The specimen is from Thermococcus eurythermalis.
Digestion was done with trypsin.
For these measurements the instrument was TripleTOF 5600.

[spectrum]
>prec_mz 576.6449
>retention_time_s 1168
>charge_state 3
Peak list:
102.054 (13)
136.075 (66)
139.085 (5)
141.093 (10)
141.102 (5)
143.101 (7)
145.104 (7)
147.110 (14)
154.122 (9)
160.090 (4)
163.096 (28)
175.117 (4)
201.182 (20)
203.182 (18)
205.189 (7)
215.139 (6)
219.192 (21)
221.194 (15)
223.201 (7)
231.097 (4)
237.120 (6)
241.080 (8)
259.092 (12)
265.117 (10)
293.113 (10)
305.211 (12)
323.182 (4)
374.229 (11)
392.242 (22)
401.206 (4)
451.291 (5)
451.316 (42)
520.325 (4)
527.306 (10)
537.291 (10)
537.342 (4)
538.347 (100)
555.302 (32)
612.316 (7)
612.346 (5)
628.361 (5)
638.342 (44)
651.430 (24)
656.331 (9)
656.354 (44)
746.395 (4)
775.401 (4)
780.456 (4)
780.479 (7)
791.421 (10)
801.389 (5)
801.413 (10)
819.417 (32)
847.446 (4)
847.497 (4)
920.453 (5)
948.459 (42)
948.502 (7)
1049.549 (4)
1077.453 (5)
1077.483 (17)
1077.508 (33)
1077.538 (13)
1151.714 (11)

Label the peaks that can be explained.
{"451.32": "y1", "538.35": "y2", "651.43": "y3", "780.48": "y4", "392.24": "b1", "555.30": "b2", "656.35": "b3", "819.42": "b4", "948.46": "b5", "1077.51": "b6", "537.29": "b2-H2O", "638.34": "b3-H2O", "801.41": "b4-H2O", "527.31": "a2", "628.36": "a3", "791.42": "a4", "231.10": "internal EE-CO", "241.08": "internal EE-H2O", "259.09": "internal EE", "265.12": "internal YT", "293.11": "internal YE", "102.05": "immonium E", "136.08": "immonium Y", "305.21": "intact tag"}

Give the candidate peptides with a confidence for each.
[+304.2054]-SYTYEELSK[+304.2054]
Estimated probability: 99%